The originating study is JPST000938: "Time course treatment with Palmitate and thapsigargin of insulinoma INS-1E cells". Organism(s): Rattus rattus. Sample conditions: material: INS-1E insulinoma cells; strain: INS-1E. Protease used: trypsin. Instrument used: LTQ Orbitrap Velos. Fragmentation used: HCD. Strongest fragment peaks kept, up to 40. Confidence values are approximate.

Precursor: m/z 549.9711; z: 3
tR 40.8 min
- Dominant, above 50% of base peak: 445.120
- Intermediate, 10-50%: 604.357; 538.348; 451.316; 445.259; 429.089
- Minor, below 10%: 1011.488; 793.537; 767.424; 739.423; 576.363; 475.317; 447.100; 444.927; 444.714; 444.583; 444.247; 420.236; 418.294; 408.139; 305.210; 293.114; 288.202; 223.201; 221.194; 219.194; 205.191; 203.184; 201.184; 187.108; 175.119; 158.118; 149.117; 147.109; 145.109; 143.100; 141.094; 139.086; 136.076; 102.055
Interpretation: [iTRAQ8plex]-LGEYEDVSK[iTRAQ8plex]
Confidence in the match: confident, 99%
Mods: an iTRAQ 8-plex tag on the N-terminus and an iTRAQ 8-plex tag on K9 | Elemental formula: C59[13C]14H118N16[15N]2O24 | Precursor error: -3.8 ppm | Share of listed intensity explained: 25% | Bonds covered: 7 of 8 | Observed mass: 1646.891 Da | Residues whose order the peaks leave open: E5-D6
What each peak is: 102.06 [immonium E], 136.08 [immonium Y], 305.21 [cleaved tag], 408.14 [int. YED], 418.29 [b1+], 451.32 [y1+], 475.32 [b2+], 538.35 [y2+], 576.36 [a3+], 604.36 [b3+], 739.42 [a4+], 767.42 [b4+], 1011.49 [b6+]